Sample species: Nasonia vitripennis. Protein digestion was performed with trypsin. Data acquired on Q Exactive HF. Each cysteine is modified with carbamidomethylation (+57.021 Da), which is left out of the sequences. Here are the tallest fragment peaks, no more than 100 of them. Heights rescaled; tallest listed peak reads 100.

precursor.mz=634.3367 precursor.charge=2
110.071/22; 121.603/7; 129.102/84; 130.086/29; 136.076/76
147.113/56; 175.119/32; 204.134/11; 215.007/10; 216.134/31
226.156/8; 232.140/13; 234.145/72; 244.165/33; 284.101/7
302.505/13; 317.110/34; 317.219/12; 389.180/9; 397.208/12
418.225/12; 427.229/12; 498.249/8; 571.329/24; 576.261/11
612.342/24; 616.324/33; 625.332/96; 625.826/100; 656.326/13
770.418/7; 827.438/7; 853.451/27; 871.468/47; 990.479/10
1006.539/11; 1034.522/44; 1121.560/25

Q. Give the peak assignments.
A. 129.102 -> y1-H2O+, 130.086 -> y1-NH3+, 136.076 -> Imm-Y, 147.113 -> y1+, 216.134 -> y2-H2O+, 234.145 -> y2+, 397.208 -> y3+, 427.229 -> b8-H2O++, 498.249 -> y4+, 612.342 -> b5+, 625.332 -> prec-H2O++, 625.826 -> prec-NH3++, 656.326 -> y6+, 770.418 -> b7+, 853.451 -> b8-H2O+, 871.468 -> b8+, 1006.539 -> a9+, 1034.522 -> b9+, 1121.560 -> b10+

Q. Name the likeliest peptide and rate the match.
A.
1) QREVVGTTYSK (99%)

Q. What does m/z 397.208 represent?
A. m/z 397.208 is due to y3+, that is, the last 3 residues (YSK), charge 1+.

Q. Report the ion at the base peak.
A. It is prec-NH3++ at m/z 625.826: the whole peptide after loss of ammonia.

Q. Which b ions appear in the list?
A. b5, b7, b8, b9 and b10.

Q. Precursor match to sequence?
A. The error is +1.6 ppm, given a calculated m/z of 634.3357.